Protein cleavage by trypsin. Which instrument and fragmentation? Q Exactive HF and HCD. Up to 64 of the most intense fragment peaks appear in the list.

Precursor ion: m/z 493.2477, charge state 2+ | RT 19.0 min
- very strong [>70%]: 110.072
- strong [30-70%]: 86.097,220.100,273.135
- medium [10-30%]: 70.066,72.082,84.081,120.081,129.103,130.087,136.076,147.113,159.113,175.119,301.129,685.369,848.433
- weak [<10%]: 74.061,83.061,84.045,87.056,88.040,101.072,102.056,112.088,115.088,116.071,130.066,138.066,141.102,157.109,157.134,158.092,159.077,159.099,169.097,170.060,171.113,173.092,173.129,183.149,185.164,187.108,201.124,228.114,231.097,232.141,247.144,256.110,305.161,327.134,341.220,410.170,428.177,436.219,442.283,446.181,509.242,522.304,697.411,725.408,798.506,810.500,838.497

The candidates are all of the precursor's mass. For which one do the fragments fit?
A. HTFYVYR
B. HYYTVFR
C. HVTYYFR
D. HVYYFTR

Option B. The counts of b and y ions that match are 2 for A, 5 for B, 2 for C and 2 for D.

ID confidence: very high, 98%
Fragment matches: 72.082 (imm(V)), 74.061 (imm(T)), 110.072 (imm(H)), 112.088 (imm(R-17)), 120.081 (imm(F)), 136.076 (imm(Y)), 157.109 (y1-18), 158.092 (y1-17), 173.129 (int(TV-28)), 175.119 (y1), 201.124 (int(TV)), 247.144 (int(VF)), 273.135 (a2), 301.129 (b2), 305.161 (y2-17), 327.134 (int(YY)), 446.181 (b3-18), 522.304 (y4), 685.369 (y5), 848.433 (y6)